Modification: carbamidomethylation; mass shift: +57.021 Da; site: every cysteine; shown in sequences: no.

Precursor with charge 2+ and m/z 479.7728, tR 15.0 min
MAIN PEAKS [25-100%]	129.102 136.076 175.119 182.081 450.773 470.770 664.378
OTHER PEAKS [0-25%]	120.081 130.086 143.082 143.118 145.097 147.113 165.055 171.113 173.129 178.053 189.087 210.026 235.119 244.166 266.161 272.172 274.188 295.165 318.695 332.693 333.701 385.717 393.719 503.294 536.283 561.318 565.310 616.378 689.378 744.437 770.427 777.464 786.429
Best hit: KHGLEVIY, 95%
Mods: none
Theoretical neutral mass: 957.5284 Da
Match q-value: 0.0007
Stretches of unproven order: K1-H2, G3-E5
Assignments: 136.076 = Y immonium, 182.081 = y1, 266.161 = b2, 295.165 = y2, 332.693 = b6^2, 470.770 = p-H2O^2, 565.310 = b5, 664.378 = b6, 777.464 = b7

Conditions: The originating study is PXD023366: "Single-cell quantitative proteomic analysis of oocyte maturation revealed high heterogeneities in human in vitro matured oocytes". Sample: Homo sapiens. Enzymatic digestion was performed using trypsin. Precursors were fragmented using HCD; instrument: Q Exactive HF.